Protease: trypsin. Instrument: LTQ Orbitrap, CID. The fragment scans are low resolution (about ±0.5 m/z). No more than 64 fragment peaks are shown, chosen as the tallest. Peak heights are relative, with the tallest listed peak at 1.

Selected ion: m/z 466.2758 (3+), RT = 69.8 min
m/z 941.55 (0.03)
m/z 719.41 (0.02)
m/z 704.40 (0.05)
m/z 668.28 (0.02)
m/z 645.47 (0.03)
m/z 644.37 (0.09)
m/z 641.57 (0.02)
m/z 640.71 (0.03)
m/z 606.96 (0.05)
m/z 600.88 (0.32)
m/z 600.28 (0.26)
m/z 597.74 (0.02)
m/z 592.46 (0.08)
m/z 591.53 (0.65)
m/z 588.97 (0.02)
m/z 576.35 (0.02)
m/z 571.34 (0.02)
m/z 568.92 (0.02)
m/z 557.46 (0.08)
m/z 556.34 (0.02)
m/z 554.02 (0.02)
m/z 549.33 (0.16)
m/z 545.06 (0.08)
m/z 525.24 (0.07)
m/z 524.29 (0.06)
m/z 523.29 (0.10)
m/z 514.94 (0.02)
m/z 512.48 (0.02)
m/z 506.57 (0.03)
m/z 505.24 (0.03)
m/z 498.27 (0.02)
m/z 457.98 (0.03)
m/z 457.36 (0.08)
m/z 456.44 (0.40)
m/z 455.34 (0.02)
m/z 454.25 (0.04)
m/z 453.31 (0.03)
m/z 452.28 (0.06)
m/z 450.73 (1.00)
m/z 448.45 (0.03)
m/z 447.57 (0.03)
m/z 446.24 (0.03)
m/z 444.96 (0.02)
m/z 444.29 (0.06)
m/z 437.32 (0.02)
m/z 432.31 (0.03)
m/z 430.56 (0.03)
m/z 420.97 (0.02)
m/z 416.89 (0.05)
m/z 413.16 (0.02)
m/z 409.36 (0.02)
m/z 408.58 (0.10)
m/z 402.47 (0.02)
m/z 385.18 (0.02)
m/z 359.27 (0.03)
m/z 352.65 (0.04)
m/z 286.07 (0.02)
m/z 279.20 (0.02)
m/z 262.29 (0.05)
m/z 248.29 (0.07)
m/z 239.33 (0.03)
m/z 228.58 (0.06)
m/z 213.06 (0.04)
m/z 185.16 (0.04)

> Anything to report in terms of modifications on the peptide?
The answer is no.

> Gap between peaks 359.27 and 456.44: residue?
A difference of 97.17 is observed; it matches proline (P), residue mass 97.05.

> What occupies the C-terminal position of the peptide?
Arginine [R].

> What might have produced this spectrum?
SPVTLKDVTPIAR
Conf.: 95%

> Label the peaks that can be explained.
ion	m/z
y3+	359.27
y4+	456.44
y5+	557.46
y8++	450.73
y11++	606.96
b2+	185.16
b4+	385.18
b8++	420.97
b9+	941.55
y4+ 13C	457.36

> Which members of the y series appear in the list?
y3, y4, y5, y8 and y11.

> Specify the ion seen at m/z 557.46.
The ion y5+ gives the peak at m/z 557.46; it corresponds to the last 5 residues (TPIAR), charge 1+.

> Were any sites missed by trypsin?
Uncut after K6; total 1.